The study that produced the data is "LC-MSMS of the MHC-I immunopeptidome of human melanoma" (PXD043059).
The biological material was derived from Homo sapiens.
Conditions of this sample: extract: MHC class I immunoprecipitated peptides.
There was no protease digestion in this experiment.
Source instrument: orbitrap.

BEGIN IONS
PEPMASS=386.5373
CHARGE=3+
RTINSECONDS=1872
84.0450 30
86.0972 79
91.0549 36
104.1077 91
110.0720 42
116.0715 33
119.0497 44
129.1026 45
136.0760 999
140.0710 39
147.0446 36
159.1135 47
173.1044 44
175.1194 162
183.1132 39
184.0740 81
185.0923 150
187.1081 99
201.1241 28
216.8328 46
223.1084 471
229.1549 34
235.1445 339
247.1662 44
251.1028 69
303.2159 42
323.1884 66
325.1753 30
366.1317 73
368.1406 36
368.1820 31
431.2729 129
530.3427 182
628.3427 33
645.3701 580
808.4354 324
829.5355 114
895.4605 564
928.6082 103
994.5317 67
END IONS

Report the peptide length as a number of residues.
9 amino acid residues.

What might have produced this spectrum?
YVSYDVQKR - 0.99

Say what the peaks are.
175.1194 is y1 | 303.2159 is y2 | 431.2729 is y3 | 530.3427 is y4 | 645.3701 is y5 | 323.1884 is y5++ | 808.4354 is y6 | 895.4605 is y7 | 994.5317 is y8 | 628.3427 is y5-NH3 | 235.1445 is a2 | 159.1135 is internal VS-CO | 187.1081 is internal VS | 223.1084 is internal SY-CO | 251.1028 is internal SY | 366.1317 is internal SYD | 84.0450 is immonium Q-NH3 | 136.0760 is immonium Y

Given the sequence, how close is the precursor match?
The computed m/z is 386.5365; the error is therefore +2.1 ppm.